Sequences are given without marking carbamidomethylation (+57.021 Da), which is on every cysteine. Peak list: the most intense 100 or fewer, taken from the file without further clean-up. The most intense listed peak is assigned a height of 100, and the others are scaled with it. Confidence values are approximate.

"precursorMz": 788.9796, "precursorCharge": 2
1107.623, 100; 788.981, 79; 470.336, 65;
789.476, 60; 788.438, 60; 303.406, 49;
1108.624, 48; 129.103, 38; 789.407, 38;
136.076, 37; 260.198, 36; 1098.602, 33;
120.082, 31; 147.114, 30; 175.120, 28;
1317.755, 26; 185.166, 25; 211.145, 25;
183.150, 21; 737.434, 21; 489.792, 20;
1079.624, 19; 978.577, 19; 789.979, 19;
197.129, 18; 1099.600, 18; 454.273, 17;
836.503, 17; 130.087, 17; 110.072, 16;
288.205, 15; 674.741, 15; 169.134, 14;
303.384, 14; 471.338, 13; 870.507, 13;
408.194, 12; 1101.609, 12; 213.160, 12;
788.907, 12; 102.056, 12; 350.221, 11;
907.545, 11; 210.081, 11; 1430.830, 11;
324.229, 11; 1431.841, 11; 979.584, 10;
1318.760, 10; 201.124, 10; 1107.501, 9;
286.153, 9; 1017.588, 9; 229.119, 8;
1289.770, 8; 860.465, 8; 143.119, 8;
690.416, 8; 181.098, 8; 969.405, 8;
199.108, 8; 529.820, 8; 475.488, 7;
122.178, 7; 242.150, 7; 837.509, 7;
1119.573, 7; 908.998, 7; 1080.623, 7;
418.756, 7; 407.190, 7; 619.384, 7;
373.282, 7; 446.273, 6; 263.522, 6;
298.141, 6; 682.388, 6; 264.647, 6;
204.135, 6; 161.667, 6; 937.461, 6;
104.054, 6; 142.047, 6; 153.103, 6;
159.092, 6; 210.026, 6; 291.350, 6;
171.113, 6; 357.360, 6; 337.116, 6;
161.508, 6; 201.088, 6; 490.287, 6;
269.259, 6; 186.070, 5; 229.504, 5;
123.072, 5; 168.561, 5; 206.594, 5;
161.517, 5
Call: REPLAAVVAAEPLLK (prob. 0.99)
Elemental formula: C72H125N19O20; Precursor mass error: +6.2 ppm; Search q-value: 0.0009; Measured neutral mass: 1575.945 Da; Order not fixed by the main ion series: R1-E2, P3-V7
Peaks accounted for: 1107.623 b11 | 788.981 prec^2+ | 470.336 y4 | 789.476 prec^2+ M+1 | 1108.624 b11 M+1 | 129.103 y1-H2O | 260.198 y2 | 147.114 y1 | 1317.755 b13 | 737.434 b7 | 489.792 b10^2+ | 1079.624 a11 | 978.577 b10 | 789.979 prec^2+ M+2 | 454.273 b9^2+ | 836.503 b8 | 130.087 y1-NH3 | 471.338 y4 M+1 | 102.056 imm E | 907.545 b9 | 324.229 int. PLL | 979.584 b10 M+1 | 1318.760 b13 M+1 | 286.153 b2 | 1289.770 a13 | 242.150 int. AAV | 837.509 b8 M+1 | 1080.623 a11 M+1 | 418.756 b8^2+ | 373.282 y3 | 298.141 int. AEP

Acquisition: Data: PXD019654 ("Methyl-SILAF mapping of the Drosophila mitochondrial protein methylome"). The biological material was derived from Drosophila melanogaster. Protease used: trypsin. Frag. method: HCD.